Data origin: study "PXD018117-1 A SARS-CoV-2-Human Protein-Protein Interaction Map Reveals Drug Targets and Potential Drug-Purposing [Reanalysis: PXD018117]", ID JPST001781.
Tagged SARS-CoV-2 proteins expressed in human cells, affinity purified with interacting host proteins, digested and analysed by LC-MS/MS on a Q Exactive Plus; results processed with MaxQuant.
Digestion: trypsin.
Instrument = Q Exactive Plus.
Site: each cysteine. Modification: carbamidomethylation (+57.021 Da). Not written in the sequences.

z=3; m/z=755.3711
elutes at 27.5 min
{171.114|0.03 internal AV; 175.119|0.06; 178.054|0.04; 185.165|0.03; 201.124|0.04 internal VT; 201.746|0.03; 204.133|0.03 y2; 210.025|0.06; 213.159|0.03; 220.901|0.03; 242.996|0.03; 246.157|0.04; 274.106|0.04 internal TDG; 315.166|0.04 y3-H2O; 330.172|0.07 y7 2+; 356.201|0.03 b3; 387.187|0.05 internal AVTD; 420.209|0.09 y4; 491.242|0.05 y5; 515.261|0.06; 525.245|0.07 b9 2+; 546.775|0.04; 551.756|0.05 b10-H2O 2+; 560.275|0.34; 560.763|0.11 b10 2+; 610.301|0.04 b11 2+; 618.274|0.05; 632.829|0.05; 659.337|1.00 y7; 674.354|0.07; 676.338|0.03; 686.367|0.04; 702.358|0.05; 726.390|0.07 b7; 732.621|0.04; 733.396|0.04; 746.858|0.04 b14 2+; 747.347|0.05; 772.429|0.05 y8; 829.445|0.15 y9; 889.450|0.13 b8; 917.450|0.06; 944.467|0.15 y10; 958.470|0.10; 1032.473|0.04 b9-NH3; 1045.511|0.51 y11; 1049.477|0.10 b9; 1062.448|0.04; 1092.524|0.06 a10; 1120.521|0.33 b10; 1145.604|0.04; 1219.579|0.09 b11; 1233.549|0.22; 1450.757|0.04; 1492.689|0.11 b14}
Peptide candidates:
1) AQRPTATYCAVTDGIPAASEGK [99%]
PTMs: only the fixed ones; Elemental formula: C95H154N28O34S; Intensity explained: 68%; Backbone bonds with an ion: 13 of 21; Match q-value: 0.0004